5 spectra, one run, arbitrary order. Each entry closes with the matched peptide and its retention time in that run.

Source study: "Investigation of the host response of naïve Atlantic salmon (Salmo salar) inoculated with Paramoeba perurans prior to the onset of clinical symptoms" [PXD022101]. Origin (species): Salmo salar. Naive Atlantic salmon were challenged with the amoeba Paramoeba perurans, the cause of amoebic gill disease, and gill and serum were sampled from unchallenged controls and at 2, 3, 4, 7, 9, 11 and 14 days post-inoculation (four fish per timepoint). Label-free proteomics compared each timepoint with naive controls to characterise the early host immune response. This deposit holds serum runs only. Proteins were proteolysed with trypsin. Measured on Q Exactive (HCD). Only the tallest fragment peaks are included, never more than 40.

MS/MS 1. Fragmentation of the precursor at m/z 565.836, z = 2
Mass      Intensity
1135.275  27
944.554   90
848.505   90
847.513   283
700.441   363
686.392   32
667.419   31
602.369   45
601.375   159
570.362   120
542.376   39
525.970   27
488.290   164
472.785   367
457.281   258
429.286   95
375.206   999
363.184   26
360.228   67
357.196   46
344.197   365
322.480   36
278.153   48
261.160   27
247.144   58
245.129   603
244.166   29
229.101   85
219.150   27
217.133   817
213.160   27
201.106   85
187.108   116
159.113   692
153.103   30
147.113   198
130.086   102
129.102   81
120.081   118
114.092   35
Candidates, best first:
* SVPFVIIPMK 0.99
Interpreted peaks: 120.081 -> immonium F | 129.102 -> y1-H2O | 130.086 -> y1-NH3 | 147.113 -> y1 | 159.113 -> a2 | 187.108 -> b2 | 201.106 -> PM-CO internal | 213.160 -> VI internal | 217.133 -> PF-CO internal | 219.150 -> FV-CO internal | 229.101 -> PM internal | 245.129 -> PF internal | 247.144 -> FV internal | 278.153 -> y2 | 344.197 -> VPF internal | 357.196 -> y3-H2O | 360.228 -> FVI internal | 375.206 -> y3 | 457.281 -> PFVI internal | 472.785 -> y8++ | 488.290 -> y4 | 570.362 -> PFVII internal | 601.375 -> y5 | 667.419 -> PFVIIP internal | 700.441 -> y6 | 847.513 -> y7
tR = 46.7 min

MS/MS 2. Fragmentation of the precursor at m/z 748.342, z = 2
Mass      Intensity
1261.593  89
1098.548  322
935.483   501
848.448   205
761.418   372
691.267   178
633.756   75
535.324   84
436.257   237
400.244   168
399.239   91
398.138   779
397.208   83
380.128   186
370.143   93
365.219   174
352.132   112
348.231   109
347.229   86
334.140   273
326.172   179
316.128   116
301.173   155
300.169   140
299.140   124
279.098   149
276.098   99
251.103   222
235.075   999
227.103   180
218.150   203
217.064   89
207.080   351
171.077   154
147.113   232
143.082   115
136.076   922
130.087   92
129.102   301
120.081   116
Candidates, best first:
* M(+15.99)SYYSSPEVAFAK 0.99
Interpreted peaks: 120.081 -> immonium F | 129.102 -> y1-H2O | 130.087 -> y1-NH3 | 136.076 -> immonium Y | 147.113 -> y1 | 171.077 -> b2-CH4SO | 207.080 -> a2 | 217.064 -> b2-H2O | 218.150 -> y2 | 227.103 -> PE internal | 235.075 -> b2 | 251.103 -> SY internal | 326.172 -> PEV internal | 334.140 -> b3-CH4SO | 365.219 -> y3 | 370.143 -> a3 | 380.128 -> b3-H2O | 397.208 -> PEVA internal | 398.138 -> b3 | 436.257 -> y4 | 535.324 -> y5 | 761.418 -> y7 | 848.448 -> y8 | 935.483 -> y9 | 1098.548 -> y10
tR = 32.1 min

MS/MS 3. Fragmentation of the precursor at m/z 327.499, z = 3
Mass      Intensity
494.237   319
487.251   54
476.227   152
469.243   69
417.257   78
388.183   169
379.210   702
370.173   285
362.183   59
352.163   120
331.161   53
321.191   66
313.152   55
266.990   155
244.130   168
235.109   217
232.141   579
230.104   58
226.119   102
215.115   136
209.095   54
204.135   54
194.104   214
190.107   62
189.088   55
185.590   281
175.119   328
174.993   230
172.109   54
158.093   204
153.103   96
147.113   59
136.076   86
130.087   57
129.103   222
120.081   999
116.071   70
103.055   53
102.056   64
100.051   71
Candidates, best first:
* KDGSVDFGR 0.99
Interpreted peaks: 120.081 -> immonium F | 158.093 -> y1-NH3 | 175.119 -> y1 | 185.590 -> b4-H2O++ | 190.107 -> y3++ | 215.115 -> y2-NH3 | 226.119 -> b2-H2O | 232.141 -> y2 | 244.130 -> b2 | 362.183 -> y3-NH3 | 370.173 -> b4-H2O | 379.210 -> y3 | 388.183 -> b4 | 469.243 -> b5-H2O | 476.227 -> y4-H2O | 487.251 -> b5 | 494.237 -> y4
tR = 15.3 min

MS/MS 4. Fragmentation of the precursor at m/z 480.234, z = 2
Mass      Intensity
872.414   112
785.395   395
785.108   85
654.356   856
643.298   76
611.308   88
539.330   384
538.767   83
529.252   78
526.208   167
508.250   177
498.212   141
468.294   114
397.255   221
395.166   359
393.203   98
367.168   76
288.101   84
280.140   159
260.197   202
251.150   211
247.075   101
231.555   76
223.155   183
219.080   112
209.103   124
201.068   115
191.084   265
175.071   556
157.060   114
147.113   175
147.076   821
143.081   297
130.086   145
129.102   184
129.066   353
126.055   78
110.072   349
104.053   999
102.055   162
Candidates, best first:
* SSMDAAHIK 0.99
Interpreted peaks: 104.053 -> immonium M | 110.072 -> immonium H | 129.102 -> y1-H2O | 130.086 -> y1-NH3 | 143.081 -> AA internal | 147.076 -> a2 | 147.113 -> y1 | 157.060 -> b2-H2O | 175.071 -> b2 | 191.084 -> SM-CO internal | 201.068 -> SM-H2O internal | 209.103 -> AH internal | 219.080 -> SM internal | 223.155 -> HI-CO internal | 247.075 -> MD internal | 251.150 -> HI internal | 260.197 -> y2 | 280.140 -> AAH internal | 288.101 -> b3-H2O | 393.203 -> y7++ | 395.166 -> DAAH internal | 397.255 -> y3 | 468.294 -> y4 | 539.330 -> y5 | 654.356 -> y6 | 785.395 -> y7
tR = 13.3 min

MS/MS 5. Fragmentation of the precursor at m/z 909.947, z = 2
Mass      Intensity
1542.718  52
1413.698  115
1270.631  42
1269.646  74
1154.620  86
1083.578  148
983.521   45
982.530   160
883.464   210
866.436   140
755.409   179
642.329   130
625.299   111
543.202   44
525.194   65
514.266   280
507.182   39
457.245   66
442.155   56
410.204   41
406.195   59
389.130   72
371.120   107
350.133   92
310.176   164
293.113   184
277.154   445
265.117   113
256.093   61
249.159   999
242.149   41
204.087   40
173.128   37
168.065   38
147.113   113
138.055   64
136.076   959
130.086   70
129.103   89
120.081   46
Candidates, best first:
* IYEGSDATVQLQGFYK 0.99
Interpreted peaks: 120.081 -> immonium F | 129.103 -> y1-H2O | 130.086 -> y1-NH3 | 136.076 -> immonium Y | 147.113 -> y1 | 242.149 -> QL internal | 249.159 -> a2 | 265.117 -> YE-CO internal | 277.154 -> b2 | 293.113 -> YE internal | 310.176 -> y2 | 350.133 -> YEG internal | 389.130 -> EGSD internal | 406.195 -> b3 | 457.245 -> y3 | 514.266 -> y4 | 625.299 -> y5-NH3 | 642.329 -> y5 | 755.409 -> y6 | 866.436 -> y7-NH3 | 883.464 -> y7 | 982.530 -> y8 | 1083.578 -> y9 | 1154.620 -> y10 | 1269.646 -> y11 | 1413.698 -> y13
tR = 38.7 min